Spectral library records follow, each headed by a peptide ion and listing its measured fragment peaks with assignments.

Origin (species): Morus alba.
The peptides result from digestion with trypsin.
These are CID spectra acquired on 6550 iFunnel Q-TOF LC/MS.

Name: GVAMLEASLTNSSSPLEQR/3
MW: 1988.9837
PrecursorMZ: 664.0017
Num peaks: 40
60.044 19 S immonium
70.063 21 P immonium
72.081 30 V immonium
86.094 75 L/I immonium
120.080 15
127.089 21
129.100 83 a2
157.096 46 b2
175.118 20 y1
226.155 28
228.133 15 b3
244.163 100
283.170 16
303.176 15 y2
359.173 22 b4
412.670 20
472.253 15 b5
540.786 17
548.273 16
551.259 20 y10-NH3^2
552.565 19
570.881 20
577.291 15
577.775 18
601.301 17 b6
641.304 19
642.342 48
643.357 16
654.819 36
655.804 22
700.729 18
729.387 20 y6
750.871 19 y14-H2O^2
807.400 16 y15-H2O^2
816.414 28 y7
822.378 15
1082.508 17
1083.494 19
1084.512 39
1250.807 20
Estimated confidence: 99%

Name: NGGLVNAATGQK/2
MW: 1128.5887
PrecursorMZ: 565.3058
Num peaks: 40
84.079 10 K-NH3 immonium
86.094 15 L/I immonium
88.037 17
111.117 9
130.086 25 y1-NH3
147.109 15 y1
172.068 34 b2
195.132 13
204.083 29
210.024 11
211.075 11
229.091 72 b3
314.181 12 y3-H2O
325.146 23 b4-NH3
332.190 10 y3
342.178 48 b4
371.085 13
394.710 25 y8^2
441.243 11 b5
442.219 13
499.779 18
502.247 17
504.260 10
505.279 13
505.720 10
508.268 9 y11^2
535.793 10
556.298 13 p-H2O^2
556.791 38 p-NH3^2
575.314 30 y6
609.283 11 b7-NH3
640.260 22
689.357 46 y7
689.399 16
788.418 100 y8
799.389 13
863.413 10
901.495 15 y9
958.533 16 y10
1026.542 12
Estimated confidence: 90%

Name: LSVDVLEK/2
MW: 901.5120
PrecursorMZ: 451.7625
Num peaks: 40
72.079 19 V immonium
84.078 9
86.071 7
86.096 100 L/I immonium
136.073 10
155.116 8
173.127 13 a2
190.057 8
200.151 7
201.122 84 b2
215.135 8
225.097 9
258.663 12
278.014 13
351.705 17 y6^2
354.668 7
360.522 7
395.145 7
397.969 8
399.223 7
402.805 7
405.903 16
416.241 9
416.474 9
436.694 8
443.248 13 p-NH3^2
446.224 11
463.221 10
478.937 14
488.305 8 y4
491.760 10
532.223 12
572.239 10
581.935 12
589.781 8
603.345 11 y5
677.326 11
702.403 27 y6
750.445 9
789.423 14 y7
Estimated confidence: 95%

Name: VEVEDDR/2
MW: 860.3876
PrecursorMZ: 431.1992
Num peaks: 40
72.079 67 V immonium
73.076 9
85.011 6
86.093 5
98.059 12
136.073 5
147.110 5
158.090 9 y1-NH3
171.076 6
175.120 8 y1
176.091 8
201.122 49 a2
211.105 8 b2-H2O
212.035 4
229.117 100 b2
290.143 17 y2
317.145 13 y5^2
328.184 8 b3
332.902 4
333.937 5
337.101 7
345.954 4
361.514 6
377.084 10
381.648 5
390.145 9
394.982 4
405.167 6 y3
409.160 9
413.237 3
413.982 3
422.695 3 p-NH3^2
441.146 8
471.500 5
534.217 17 y4
562.279 5
633.280 65 y5
692.321 4
762.333 12 y6
763.325 4
Estimated confidence: 99%